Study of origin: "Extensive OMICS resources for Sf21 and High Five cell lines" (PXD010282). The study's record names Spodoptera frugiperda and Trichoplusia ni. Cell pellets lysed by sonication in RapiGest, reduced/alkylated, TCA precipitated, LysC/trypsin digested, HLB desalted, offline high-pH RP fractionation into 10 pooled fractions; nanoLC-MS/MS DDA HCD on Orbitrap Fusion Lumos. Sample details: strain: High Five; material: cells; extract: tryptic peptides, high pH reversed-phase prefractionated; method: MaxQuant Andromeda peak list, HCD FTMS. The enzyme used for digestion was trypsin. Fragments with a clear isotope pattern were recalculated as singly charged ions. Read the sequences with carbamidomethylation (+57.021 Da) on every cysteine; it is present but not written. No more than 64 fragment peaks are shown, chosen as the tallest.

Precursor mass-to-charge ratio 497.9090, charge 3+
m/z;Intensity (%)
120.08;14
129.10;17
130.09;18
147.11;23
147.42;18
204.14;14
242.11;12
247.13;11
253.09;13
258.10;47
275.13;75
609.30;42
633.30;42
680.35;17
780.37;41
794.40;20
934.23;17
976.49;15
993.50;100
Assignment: HHPGSPVFHDAYK, probable
Explained intensity: 58%
Cleavages seen: 5 of 12
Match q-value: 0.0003
Observed mass: 1490.705 Da
Peak assignments: [(120.08, "immonium F"), (129.10, "y1-H2O"), (130.09, "y1-NH3"), (147.11, "y1"), (242.11, "int PGS"), (247.13, "a2"), (253.09, "int HD"), (275.13, "b2"), (609.30, "y11 2+"), (633.30, "y5"), (780.37, "y6"), (976.49, "y8")]